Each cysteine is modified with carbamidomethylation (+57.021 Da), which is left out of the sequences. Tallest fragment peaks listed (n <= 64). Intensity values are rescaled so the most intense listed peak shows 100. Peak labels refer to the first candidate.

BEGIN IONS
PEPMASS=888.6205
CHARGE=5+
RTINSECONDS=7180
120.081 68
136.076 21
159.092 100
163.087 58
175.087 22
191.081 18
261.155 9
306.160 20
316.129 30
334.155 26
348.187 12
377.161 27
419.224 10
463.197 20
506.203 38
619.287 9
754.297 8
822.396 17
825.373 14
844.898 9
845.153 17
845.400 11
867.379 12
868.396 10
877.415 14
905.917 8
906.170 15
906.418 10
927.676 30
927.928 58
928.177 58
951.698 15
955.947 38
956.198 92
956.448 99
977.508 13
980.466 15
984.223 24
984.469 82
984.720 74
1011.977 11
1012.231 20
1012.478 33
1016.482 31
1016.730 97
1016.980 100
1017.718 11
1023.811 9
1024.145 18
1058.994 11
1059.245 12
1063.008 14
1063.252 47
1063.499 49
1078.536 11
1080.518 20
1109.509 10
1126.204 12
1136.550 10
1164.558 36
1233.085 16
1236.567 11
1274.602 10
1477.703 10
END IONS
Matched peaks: 261.155 y3 +GGK, 348.187 y4 +S, 419.224 y5 +A, 825.373 y8 +YNE, 977.508 y17++, 1078.536 y19++ +SD, 1164.558 y21++ +GD, 1233.085 y22++ +H, 822.396 y22+++, 1477.703 y27++, 1023.811 y28+++ +D, 1080.518 y30+++ +GI, 1126.204 y31+++ +H, 1236.567 y34+++ +SDE, 191.081 b1 +[Carbamyl]-F, 377.161 b2 +W, 506.203 b3 +E, 619.287 b4 +I, 906.418 b16++, 163.087 a1, 120.081 Imm-F, 136.076 Imm-Y, 159.092 Imm-W, 1024.145 y28+++ iso1
What it could be:
1) [Carbamyl]-FWEIISDEHGIDPTGAYHGDSDLQLERINVYYNEASGGK 0.40

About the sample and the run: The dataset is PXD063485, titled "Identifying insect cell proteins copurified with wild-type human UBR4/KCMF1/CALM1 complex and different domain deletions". Biological source: Trichoplusia ni. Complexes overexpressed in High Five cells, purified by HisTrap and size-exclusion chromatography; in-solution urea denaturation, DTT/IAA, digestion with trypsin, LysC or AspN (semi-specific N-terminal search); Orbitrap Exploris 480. Conditions of this sample: strain: High Five cells; material: purified recombinant human UBR4/KCMF1/CALM1 complex with copurified insect proteins; extract: HisTrap affinity and size-exclusion purification. Digested with trypsin. Measured on Orbitrap Exploris 480 (HCD).